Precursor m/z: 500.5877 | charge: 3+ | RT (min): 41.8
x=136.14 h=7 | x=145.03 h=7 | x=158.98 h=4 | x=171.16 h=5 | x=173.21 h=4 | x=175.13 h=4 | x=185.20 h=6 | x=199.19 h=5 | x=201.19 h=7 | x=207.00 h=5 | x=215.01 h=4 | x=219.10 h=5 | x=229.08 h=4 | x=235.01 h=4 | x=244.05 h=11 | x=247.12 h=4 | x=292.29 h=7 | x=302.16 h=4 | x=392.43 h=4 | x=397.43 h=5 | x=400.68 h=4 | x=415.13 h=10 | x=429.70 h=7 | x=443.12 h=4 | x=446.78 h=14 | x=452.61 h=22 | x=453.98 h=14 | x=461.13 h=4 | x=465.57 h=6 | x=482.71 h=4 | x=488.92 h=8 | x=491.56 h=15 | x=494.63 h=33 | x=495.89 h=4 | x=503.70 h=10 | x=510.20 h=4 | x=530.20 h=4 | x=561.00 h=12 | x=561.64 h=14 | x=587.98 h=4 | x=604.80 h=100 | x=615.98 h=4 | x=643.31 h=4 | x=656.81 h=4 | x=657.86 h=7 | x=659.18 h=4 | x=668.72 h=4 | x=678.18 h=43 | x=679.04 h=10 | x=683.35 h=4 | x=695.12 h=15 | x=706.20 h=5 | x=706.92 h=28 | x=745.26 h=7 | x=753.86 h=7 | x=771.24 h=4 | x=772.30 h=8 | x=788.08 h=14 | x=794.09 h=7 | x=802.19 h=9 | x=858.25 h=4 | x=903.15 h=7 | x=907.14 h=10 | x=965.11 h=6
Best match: SGFSDVLVHDAQPK
Match probability: 99%
Mods: none; Molecular formula: C66H102N18O22; Share of listed intensity explained: 50%
Fragment ions: y2 +PK = 244.05, y4 +AQ = 443.12, y6 +HD = 695.12, y8²⁺ +LV = 453.98, y9²⁺ +V = 503.70, y10²⁺ +D = 561.64, y11²⁺ +S = 604.80, y12²⁺ +F = 678.18, y12³⁺ = 452.61, y13²⁺ +G = 706.92, b2 +SG = 145.03, b7 = 706.20, precursor-H2O³⁺ = 494.63

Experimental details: The peptides come from proteins digested with trypsin. Note that the data were acquired on Orbitrap Fusion Lumos with HCD fragmentation. Fragment masses are of low resolution, good to about 0.5 m/z.